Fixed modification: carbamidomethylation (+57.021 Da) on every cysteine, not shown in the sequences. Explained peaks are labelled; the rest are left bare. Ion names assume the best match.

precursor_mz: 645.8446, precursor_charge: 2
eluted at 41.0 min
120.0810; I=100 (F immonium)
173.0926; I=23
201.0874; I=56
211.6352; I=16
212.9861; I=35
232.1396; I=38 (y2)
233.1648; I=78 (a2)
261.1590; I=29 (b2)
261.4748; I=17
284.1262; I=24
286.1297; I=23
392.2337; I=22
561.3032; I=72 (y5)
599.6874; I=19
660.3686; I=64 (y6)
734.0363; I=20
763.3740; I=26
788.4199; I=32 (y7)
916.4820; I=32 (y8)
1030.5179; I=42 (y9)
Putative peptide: FLNQQVSLEGR [confident]
Modified residues: none | Intensity explained: 63% | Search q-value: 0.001 | Source protein: Porin (L292_2599, S7Y5B2) | Order not shown by the fragments: F1-L2, S7-E9, G10-R11

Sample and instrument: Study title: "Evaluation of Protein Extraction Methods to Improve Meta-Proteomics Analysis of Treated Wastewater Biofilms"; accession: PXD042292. Proteolysis: trypsin. Data acquired on Q Exactive HF.